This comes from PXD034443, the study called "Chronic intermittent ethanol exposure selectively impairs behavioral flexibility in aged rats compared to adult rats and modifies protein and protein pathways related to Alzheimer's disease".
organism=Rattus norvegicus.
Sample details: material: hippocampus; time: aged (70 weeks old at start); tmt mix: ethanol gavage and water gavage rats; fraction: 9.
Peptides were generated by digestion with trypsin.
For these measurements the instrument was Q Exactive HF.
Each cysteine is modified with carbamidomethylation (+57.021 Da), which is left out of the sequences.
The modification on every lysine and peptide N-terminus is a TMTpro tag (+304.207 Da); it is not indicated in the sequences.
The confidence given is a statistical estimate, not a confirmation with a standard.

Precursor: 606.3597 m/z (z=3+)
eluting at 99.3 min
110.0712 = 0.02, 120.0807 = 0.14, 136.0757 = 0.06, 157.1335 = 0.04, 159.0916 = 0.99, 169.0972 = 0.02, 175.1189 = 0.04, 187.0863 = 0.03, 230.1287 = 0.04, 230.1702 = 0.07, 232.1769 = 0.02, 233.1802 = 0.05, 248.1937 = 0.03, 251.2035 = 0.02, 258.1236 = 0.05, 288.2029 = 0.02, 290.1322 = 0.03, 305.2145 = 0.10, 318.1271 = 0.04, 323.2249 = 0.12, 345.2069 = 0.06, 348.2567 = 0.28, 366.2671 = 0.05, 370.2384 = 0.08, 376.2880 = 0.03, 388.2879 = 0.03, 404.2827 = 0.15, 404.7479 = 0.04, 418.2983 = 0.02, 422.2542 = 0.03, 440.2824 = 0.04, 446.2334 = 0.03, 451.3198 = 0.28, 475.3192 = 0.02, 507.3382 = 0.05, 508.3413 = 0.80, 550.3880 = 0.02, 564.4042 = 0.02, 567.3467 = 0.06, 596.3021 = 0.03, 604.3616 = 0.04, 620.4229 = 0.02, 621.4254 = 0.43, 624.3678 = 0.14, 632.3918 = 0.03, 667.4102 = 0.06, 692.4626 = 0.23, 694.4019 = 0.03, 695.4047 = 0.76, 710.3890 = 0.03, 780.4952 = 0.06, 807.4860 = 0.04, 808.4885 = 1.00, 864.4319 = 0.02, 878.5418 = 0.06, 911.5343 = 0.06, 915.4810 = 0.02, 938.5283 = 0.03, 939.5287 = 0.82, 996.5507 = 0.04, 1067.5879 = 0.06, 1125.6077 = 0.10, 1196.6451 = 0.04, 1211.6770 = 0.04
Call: VYGALMWALGK
Estimated confidence: 0.99
Other candidates: none
Calculated monoisotopic mass: 1816.0566 Da
Error: +0.3 ppm
Backbone bonds with an ion: 10 of 10
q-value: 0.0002
Protein's organism: Rattus norvegicus
Measured neutral mass: 1816.057 Da
Residues the ladder does not order: none
Peak identities: b5 (808.4885) | immonium W (159.0916) | b6 (939.5287) | y2 (508.3413) | b4 (695.4047) | y3 (621.4254) | y1 (451.3198) | y4 (692.4626) | b1 (404.2827) | b3 (624.3678) | b7 (1125.6077) | tag ion (305.2145) | immonium Y (136.0757) | a6 (911.5343) | a5 (780.4952) | a4 (667.4102) | y5 (878.5418) | b2 (567.3467) | internal-WA (258.1236) | internal-WA-CO (230.1287) | internal-MW (318.1271) | b8 (1196.6451) | internal-MW-CO (290.1322) | a1 (376.2880)